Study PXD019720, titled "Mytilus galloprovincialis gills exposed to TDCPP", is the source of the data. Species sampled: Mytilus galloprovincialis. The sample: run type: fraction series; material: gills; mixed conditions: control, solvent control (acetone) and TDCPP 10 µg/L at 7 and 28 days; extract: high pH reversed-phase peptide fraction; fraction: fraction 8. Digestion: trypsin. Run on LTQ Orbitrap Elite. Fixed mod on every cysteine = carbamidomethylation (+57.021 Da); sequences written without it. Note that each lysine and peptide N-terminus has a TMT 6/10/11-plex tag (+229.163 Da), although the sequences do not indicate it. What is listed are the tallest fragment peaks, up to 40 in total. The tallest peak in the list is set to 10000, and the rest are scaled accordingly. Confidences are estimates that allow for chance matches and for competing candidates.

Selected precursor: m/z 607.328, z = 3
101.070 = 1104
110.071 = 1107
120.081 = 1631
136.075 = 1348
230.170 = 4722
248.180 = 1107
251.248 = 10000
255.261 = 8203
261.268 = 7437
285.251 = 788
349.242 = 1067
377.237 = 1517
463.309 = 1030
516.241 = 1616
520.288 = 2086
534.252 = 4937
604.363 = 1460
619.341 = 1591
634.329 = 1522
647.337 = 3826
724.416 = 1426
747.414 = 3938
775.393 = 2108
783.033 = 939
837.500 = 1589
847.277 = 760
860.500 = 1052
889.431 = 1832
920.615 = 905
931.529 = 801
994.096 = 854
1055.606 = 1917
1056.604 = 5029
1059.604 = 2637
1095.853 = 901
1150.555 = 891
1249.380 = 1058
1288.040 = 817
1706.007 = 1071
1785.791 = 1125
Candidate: GCSLQNAILNPTFR, probability 0.99
Modifications: only the fixed ones; Chemical formula: C76[13C]4H131N22[15N]O23S; Explained intensity: 37%; Cleavages seen: 8 of 13; Order not fixed by the main ion series: G1-S3, P11-R14
Fragment ions:
101.070 = 1104 <Imm-Q>
110.071 = 1107 <?>
120.081 = 1631 <Imm-F>
136.075 = 1348 <?>
230.170 = 4722 <cleaved tag>
248.180 = 1107 <?>
251.248 = 10000 <?>
255.261 = 8203 <?>
261.268 = 7437 <?>
285.251 = 788 <?>
349.242 = 1067 <?>
377.237 = 1517 <?>
463.309 = 1030 <?>
516.241 = 1616 <b3-H2O>
520.288 = 2086 <y4>
534.252 = 4937 <b3>
604.363 = 1460 <?>
619.341 = 1591 <a4>
634.329 = 1522 <y5>
647.337 = 3826 <b4>
724.416 = 1426 <?>
747.414 = 3938 <y6>
775.393 = 2108 <b5>
783.033 = 939 <?>
837.500 = 1589 <?>
847.277 = 760 <?>
860.500 = 1052 <y7>
889.431 = 1832 <b6>
920.615 = 905 <?>
931.529 = 801 <y8>
994.096 = 854 <?>
1055.606 = 1917 <?>
1056.604 = 5029 <?>
1059.604 = 2637 <?>
1095.853 = 901 <?>
1150.555 = 891 <?>
1249.380 = 1058 <?>
1288.040 = 817 <?>
1706.007 = 1071 <?>
1785.791 = 1125 <?>